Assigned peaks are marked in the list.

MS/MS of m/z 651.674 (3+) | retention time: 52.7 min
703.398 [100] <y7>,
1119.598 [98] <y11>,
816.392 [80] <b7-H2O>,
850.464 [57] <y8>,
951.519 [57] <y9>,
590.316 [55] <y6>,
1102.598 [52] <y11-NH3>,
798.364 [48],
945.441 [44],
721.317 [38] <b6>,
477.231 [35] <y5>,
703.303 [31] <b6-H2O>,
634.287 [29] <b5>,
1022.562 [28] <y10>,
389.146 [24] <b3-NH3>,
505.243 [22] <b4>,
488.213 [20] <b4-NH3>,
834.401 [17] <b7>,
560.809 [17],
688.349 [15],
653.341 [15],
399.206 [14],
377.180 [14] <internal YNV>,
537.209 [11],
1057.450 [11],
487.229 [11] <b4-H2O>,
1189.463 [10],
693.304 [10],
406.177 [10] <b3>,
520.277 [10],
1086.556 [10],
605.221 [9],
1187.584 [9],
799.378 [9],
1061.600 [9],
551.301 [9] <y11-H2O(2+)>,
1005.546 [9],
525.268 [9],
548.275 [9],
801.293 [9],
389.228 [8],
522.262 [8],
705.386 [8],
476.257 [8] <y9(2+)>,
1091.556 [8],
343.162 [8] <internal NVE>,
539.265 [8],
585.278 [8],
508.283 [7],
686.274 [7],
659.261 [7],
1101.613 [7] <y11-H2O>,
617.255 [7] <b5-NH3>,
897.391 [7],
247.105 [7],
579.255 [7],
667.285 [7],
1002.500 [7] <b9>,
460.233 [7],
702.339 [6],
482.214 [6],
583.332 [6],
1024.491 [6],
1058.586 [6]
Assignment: QYNVESIPATFILDASGK (99%)
Mods: none | Molecular formula: C88H137N21O29 | Calculated mass: 1951.9891 Da | Matched intensity: 66% | Measured neutral mass: 1952.000 Da

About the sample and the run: Sample source (organism): Flavobacterium johnsoniae. Protease for the digest: trypsin. Instrument: timsTOF Pro.